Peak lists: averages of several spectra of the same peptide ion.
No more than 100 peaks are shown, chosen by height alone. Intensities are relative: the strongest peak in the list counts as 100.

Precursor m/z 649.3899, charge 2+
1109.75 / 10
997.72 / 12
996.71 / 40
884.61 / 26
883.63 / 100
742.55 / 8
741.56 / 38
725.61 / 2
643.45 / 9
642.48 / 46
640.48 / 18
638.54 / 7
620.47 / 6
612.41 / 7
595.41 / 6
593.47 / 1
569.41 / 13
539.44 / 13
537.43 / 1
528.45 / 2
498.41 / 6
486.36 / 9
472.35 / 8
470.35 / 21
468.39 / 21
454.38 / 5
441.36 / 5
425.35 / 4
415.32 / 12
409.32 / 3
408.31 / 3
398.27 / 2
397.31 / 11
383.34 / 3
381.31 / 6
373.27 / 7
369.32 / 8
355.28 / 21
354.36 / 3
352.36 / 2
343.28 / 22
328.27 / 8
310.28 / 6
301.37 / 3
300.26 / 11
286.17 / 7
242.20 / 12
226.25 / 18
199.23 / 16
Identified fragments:
  343.28 y(3) +VPK
  472.35 y(4) +E
  642.48 y(6) +LG
  741.56 y(7) +V
  883.63 y(9) +AA
  996.71 y(10) +L
  1109.75 y(11) +L
  415.32 b(4)
  486.36 b(5) +A
  226.25 y(2)-H2O
  454.38 y(4)-H2O
  397.31 b(4)-H2O
  468.39 b(5)-H2O
  539.44 b(6)-H2O
  638.54 b(7)-H2O
  640.48 prec-H2O++
  398.27 b(4)-H2O isotope
  643.45 y(6) isotope
  742.55 y(7) isotope
  884.61 y(9) isotope
  997.72 y(10) isotope
Top candidate: STLLAAVLGEVPK, very strong, 99%
Modified residues: none; Calculated mass: 1296.7653 Da; Explained intensity: 69%; Bond coverage: 8 of 12

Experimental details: Biological source: Zea mays. MS/MS fragmentation: HCD. The fragment scans are low resolution (about ±0.5 m/z).